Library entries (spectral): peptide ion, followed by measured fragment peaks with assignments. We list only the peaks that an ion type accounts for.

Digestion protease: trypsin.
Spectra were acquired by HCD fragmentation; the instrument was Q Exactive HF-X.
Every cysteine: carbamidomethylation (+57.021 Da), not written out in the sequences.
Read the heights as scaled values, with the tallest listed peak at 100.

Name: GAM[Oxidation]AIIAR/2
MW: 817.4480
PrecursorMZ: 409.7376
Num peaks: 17
101.0729 26 a2
104.0548 10 imm(M)
129.0678 17 b2
158.0943 8 y1-17
175.1216 56 y1
212.1056 8 b3-64
246.1598 20 y2
276.1055 29 b3
313.7075 39 y6-64(2+)
345.7066 11 y6(2+)
347.1450 13 b4
359.2451 49 y3
377.7379 31 precursor-64(2+)
472.3327 51 y4
543.3696 100 y5
626.4068 19 y6-64
690.4102 15 y6
Conf.: 0.99

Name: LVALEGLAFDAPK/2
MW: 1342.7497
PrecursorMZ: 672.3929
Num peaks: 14
120.0829 20 imm(F)
147.1152 11 y1
185.1675 100 a2
213.1629 81 b2
244.1690 22 y2
284.2004 61 b3
315.2081 14 y3
577.3087 12 y5
648.3459 20 y6
663.3910 10 precursor-18(2+)
818.4515 53 y8
947.4938 36 y9
1060.5850 23 y10
1131.6190 55 y11
Conf.: 0.99

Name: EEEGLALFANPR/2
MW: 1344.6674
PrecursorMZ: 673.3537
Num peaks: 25
102.0582 15 a1
120.0827 19 imm(F)
171.1153 5 int GL
175.1216 5 y1
187.0740 19 int EG
231.1004 19 a2
233.1684 10 int LF-28
241.0852 43 b2-18
242.1533 14 int GLA
255.1494 9 y2-17
259.0956 20 b2
261.1633 9 int LF
272.1759 26 y2
369.1908 5 y3-17
370.1305 10 b3-18
386.2195 15 y3
427.1521 34 b4-18
457.2576 31 y4
540.2374 15 b5-18
604.3287 71 y5
717.4139 68 y6
788.4522 100 y7
901.5411 12 y8
958.5595 30 y9
1087.6044 20 y10
Conf.: 0.99

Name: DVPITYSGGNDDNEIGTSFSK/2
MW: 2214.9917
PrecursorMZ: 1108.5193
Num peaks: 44
129.1041 8 y1-18
147.1149 9 y1
183.1520 68 int PI-28
187.1105 19 a2
211.1472 54 int PI
215.1060 13 b2
215.1415 5 int IT
234.1483 24 y2
237.1264 9 int TY-28
265.1223 6 int TY
294.1853 46 int PIT-18
312.1596 45 b3
312.1971 67 int PIT
352.1564 5 int TYS
381.2182 20 y3
397.2502 6 a4
425.2461 10 b4
468.2518 37 y4
475.2626 12 int PITY
498.3000 5 a5
508.2853 13 b5-18
526.2918 16 b5
562.2968 15 int PITYS
569.3002 14 y5
608.3138 5 y6-18
626.3234 94 y6
671.3503 17 b6-18
739.4077 31 y7
868.4577 10 y8
887.3976 5 y17-18(2+)
896.4025 10 y17(2+)
982.4993 15 y9
992.4632 24 y19-18(2+)
1001.4701 100 y19(2+)
1097.5288 13 y10
1212.5504 12 y11
1326.6058 11 y12
1383.6178 18 y13
1440.6451 43 y14
1509.6692 5 y15-18
1510.6493 6 y15-17
1527.6763 60 y15
1690.7417 26 y16
1791.7992 25 y17
Conf.: 0.99